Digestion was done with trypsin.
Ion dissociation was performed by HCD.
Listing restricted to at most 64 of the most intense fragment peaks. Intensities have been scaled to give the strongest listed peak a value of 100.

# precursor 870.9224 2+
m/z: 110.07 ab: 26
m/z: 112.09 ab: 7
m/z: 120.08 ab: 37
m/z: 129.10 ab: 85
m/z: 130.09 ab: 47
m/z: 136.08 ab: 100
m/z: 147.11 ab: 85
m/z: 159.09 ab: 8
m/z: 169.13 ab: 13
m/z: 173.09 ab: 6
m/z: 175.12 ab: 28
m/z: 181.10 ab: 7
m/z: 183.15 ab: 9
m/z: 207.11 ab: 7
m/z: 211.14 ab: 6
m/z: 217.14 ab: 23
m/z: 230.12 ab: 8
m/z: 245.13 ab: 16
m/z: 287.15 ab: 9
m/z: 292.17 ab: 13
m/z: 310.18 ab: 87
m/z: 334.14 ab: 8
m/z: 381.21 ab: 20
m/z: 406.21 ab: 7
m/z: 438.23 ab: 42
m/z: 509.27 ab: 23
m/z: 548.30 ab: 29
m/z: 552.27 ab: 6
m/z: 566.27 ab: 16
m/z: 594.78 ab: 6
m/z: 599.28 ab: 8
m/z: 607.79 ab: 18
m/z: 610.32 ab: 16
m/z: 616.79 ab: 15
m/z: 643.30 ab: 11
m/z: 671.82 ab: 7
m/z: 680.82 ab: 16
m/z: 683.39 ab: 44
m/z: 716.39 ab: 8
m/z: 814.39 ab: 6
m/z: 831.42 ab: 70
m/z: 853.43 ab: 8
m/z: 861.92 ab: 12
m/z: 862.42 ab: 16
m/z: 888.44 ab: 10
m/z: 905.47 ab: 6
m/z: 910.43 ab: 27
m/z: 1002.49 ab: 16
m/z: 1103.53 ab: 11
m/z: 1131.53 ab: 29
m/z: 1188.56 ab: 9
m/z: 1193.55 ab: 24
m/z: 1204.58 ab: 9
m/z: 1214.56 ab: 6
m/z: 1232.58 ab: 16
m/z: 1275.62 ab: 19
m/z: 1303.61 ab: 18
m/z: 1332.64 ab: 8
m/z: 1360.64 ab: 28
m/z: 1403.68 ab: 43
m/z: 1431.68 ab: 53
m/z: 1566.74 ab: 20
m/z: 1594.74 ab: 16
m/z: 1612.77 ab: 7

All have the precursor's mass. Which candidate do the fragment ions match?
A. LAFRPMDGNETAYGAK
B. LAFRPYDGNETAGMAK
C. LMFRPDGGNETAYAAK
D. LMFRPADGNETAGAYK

The answer is LMFRPADGNETAGAYK, option D. Looking at matched b and y ions, we get 16 for A, 4 for B, 6 for C and 24 for D.

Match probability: 99%
Peak assignments:
imm R-NH3 112.09
imm F 120.08
y1-H2O 129.10
y1-NH3 130.09
imm Y 136.08
y1 147.11
internal TA 173.09
a2 217.14
internal TAG 230.12
b2 245.13
y2-H2O 292.17
y2 310.18
y3 381.21
y4 438.23
y5 509.27
b4 548.30
b10++ 566.27
b11-H2O++ 607.79
y6 610.32
b11++ 616.79
b12-H2O++ 643.30
b13-H2O++ 671.82
b13++ 680.82
b6 716.39
y15++ 814.39
b7 831.42
parent-H2O++ 861.92
parent-NH3++ 862.42
b8 888.44
y9 910.43
b9 1002.49
a10 1103.53
b10 1131.53
y12 1193.55
a11 1204.58
b11-H2O 1214.56
b11 1232.58
a12 1275.62
b12 1303.61
a13 1332.64
b13 1360.64
a14 1403.68
b14 1431.68
a15 1566.74
b15 1594.74